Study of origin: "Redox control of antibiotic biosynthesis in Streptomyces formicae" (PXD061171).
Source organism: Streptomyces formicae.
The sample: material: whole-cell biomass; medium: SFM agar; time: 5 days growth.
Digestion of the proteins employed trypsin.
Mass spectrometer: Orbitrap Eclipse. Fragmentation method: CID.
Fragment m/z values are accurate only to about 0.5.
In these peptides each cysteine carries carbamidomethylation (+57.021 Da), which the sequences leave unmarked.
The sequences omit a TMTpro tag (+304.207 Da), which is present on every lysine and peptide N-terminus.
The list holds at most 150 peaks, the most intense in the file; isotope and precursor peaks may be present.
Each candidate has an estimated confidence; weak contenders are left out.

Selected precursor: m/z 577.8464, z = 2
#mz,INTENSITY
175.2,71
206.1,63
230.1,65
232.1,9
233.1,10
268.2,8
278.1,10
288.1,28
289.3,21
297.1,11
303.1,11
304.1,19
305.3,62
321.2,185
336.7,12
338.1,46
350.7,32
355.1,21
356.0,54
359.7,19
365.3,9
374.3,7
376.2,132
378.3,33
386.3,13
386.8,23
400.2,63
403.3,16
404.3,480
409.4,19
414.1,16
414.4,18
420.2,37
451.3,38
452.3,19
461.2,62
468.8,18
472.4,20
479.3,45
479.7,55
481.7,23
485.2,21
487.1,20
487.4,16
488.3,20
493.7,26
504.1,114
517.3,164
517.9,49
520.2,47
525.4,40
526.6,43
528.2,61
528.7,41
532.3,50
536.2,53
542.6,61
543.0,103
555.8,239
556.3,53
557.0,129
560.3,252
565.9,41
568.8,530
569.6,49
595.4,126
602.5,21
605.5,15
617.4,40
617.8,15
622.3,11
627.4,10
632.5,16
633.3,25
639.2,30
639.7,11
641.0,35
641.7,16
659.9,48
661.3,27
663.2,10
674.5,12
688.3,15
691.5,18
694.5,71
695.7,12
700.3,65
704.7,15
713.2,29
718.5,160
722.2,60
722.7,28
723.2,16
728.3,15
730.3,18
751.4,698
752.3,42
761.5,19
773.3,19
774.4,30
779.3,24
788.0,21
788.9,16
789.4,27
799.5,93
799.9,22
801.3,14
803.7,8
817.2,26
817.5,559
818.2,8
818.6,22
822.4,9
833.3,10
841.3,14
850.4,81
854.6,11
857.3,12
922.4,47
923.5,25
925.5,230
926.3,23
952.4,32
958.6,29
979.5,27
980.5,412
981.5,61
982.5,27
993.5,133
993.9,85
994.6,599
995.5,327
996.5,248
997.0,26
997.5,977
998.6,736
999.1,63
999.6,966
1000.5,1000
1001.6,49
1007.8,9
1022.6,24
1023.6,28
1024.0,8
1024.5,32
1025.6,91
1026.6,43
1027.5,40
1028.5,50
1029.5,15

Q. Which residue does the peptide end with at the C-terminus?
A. R = arginine.

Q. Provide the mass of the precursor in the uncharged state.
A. 1153.678 Da, from (m/z − 1.00728) × 2.

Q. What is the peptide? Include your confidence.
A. VGVGTVYR (99%)

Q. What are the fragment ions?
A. 175.2 is y1, 321.2 is y2-NH3, 338.1 is y2, 376.2 is a1 or y7++, 404.3 is b1, 420.2 is y3-NH3, 461.2 is b2, 532.3 is a3, 560.3 is b3, 568.8 is precursor-H2O++, 595.4 is y5, 617.4 is b4, 694.5 is y6, 718.5 is b5, 751.4 is y7, 752.3 is y7 13C, 799.5 is b6-H2O, 817.5 is b6, 980.5 is b7, 981.5 is b7 13C

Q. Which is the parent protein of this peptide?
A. Helix-turn-helix transcriptional regulator (J4032_35100, A0ABY3WWJ0), residues 91 to 98 (other genes whose proteins hold it: 2).

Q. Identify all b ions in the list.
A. b1, b2, b3, b4, b5, b6 and b7.